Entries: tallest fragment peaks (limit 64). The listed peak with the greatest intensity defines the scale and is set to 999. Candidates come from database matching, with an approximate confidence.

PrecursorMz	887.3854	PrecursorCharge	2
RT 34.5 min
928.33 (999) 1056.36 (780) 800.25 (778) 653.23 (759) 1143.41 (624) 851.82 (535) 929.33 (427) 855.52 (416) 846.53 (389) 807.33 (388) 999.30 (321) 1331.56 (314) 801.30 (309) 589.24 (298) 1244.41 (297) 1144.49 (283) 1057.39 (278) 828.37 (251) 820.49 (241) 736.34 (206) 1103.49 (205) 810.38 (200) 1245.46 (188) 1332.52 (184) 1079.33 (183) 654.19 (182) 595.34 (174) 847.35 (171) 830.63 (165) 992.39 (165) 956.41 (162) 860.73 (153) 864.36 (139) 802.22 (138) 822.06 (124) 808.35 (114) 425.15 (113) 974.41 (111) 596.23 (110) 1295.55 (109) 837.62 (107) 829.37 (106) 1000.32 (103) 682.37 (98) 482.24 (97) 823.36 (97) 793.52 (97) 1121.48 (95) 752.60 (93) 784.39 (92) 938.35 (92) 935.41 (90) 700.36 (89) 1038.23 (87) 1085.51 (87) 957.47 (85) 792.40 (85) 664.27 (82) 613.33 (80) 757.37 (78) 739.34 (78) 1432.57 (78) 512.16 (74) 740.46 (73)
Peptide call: IGGGGTSTSGAGAFGNM(ox)C(cam)R [0.99]
PTMs: oxidation on M17 and carbamidomethylation on C18
Formula: C69H112N24O27S2
Intensity explained: 60%
Backbone bonds with an ion: 10 of 18
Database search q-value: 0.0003
Protein's organism: Trypanosoma cruzi
Neutral mass: 1772.756 Da
Order not shown by the fragments: I1-G5, G12-A13, G15-N16, M17-R19
Fragment assignments:
482.24  y(3)
653.23  y(5)
800.25  y(6)
928.33  y(8)
999.30  y(9)
1056.36  y(10)
1143.41  y(11)
1244.41  y(12)
1331.56  y(13)
1432.57  y(14)
974.41  b(13)
1121.48  b(14)
425.15  b(6)-H2O
512.16  b(7)-H2O
613.33  b(8)-H2O
700.36  b(9)-H2O
757.37  b(10)-H2O
828.37  b(11)-H2O
956.41  b(13)-H2O
1103.49  b(14)-H2O
654.19  y(5) isotope
801.30  y(6) isotope
829.37  b(11)-H2O isotope
929.33  y(8) isotope
957.47  b(13)-H2O isotope
1000.32  y(9) isotope
1057.39  y(10) isotope
1144.49  y(11) isotope
1245.46  y(12) isotope
1332.52  y(13) isotope

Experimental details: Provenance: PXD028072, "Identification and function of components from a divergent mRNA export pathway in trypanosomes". Sample: Trypanosoma cruzi Dm28c. Experimental condition: strain: Dm28c; genotype: wild type. Proteins were subjected to digestion with trypsin. Spectra from LTQ Orbitrap XL ETD. Fragment tolerance: 0.5 m/z.